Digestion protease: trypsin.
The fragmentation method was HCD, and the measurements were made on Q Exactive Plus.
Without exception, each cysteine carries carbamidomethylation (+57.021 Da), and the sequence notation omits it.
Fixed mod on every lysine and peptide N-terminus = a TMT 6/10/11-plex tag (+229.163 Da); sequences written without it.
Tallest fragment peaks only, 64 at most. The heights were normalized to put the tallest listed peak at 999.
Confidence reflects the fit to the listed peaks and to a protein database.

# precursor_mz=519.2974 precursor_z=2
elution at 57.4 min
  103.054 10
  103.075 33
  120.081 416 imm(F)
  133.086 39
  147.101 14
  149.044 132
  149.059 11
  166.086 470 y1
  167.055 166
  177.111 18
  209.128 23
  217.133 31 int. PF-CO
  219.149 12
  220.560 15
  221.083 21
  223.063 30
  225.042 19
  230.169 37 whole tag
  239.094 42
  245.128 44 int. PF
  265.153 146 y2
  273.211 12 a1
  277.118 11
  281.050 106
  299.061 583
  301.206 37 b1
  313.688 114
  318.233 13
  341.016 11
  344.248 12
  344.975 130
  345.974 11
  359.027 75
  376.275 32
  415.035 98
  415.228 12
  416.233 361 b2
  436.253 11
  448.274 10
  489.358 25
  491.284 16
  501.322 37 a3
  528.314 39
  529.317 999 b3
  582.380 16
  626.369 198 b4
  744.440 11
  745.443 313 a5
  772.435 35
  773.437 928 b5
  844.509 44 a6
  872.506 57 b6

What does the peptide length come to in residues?
A total of 7 residues.

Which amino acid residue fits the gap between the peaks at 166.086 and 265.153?
The distance between the peaks is 99.067, which fits the residue mass of valine (V), 99.068.

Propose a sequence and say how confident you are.
ADLPFVF
Estimated probability: 99%